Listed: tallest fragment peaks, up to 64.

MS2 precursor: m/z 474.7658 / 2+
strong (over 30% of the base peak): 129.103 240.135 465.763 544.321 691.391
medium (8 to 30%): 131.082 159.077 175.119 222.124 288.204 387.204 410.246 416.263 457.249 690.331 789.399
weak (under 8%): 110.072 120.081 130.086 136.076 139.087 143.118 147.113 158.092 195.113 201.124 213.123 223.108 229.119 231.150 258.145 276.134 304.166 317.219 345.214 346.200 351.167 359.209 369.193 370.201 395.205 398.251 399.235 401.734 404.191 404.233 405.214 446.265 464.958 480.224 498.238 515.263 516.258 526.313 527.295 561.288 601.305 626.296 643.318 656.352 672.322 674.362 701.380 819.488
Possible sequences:
  EKFQQLR, 0.99
Modified residues: none
Chemical formula: C42H69N13O12
Error: -1.9 ppm
Share of listed intensity explained: 65%
From protein: Vesicle transport protein SEC20 (BNIP1, Q12981)
Protein positions: 49-55
Precursor neutral mass: 947.517 Da
Fragment ions:
y_1	175.119
y_2	288.204
y_3	416.263
y_4	544.321
y_5	691.391
y_5++	346.200
y_6	819.488
y_6++	410.246
b_2	258.145
b_3	405.214
y_1-NH3	158.092
y_3-H2O	398.251
y_3-NH3	399.235
y_4-H2O	526.313
y_4-NH3	527.295
y_5-NH3	674.362
y_6-NH3++	401.734
b_2-H2O	240.135
b_3-H2O	387.204
b_4-H2O	515.263
b_5-H2O	643.318
p-H2O++	465.763
internal-FQ	276.134
internal-FQQ	404.191
internal-KFQ	404.233
F immonium	120.081

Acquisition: The biological material was derived from Homo sapiens. Proteins were proteolysed with trypsin. MS2 fragmentation method: HCD.